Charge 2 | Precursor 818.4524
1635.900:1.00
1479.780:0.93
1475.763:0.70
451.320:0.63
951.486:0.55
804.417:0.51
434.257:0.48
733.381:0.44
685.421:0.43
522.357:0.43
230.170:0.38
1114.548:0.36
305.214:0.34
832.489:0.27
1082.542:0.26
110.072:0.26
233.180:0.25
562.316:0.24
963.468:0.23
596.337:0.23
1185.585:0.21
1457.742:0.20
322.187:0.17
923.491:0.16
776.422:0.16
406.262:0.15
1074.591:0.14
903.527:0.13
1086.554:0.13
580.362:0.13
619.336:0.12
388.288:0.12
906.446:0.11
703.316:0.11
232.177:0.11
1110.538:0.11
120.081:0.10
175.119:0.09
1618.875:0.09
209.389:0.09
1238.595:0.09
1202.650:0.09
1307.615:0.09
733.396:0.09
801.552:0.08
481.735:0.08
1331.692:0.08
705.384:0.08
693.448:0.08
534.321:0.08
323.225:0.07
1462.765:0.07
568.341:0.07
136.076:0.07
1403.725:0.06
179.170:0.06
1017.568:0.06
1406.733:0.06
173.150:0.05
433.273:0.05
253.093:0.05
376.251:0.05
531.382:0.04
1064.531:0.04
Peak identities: 451.320 = y1 +K(tmtpro), 522.357 = y2 +A, 685.421 = y3 +Y, 832.489 = y4 +F, 903.527 = y5 +A, 1017.568 = y6 +N, 1074.591 = y7 +G, 1202.650 = y8 +Q, 434.257 = b1 +(tmtpro)-E, 562.316 = b2 +Q, 619.336 = b3 +G, 733.381 = b4 +N, 804.417 = b5 +A, 951.486 = b6 +F, 1114.548 = b7 +Y, 1185.585 = b8 +A, 406.262 = a1, 534.321 = a2, 705.384 = a4, 776.422 = a5, 923.491 = a6, 1086.554 = a7, 1635.900 = parent, 120.081 = Imm-F, 136.076 = Imm-Y, 305.214 = tag ion
Peptide: (tmtpro)-EQGNAFYAK(tmtpro)
How sure: 99%
Modifications: a TMTpro tag on the N-terminus and a TMTpro tag on K9
Formula: C62[13C]14H116N14[15N]4O21
Mass error: -0.7 ppm
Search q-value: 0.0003
Organism: Python bivittatus
Residues the ladder does not order: none

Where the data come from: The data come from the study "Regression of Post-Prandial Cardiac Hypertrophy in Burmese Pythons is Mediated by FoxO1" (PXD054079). Source species: Python bivittatus. The sample: material: heart ventricle tissue; mixed: pooled feeding timepoints (TMT multiplex). The proteins had been digested by trypsin. Data acquired on Q Exactive HF-X. Multiply charged fragments may be listed at their singly charged m/z, since the data were charge-deconvoluted.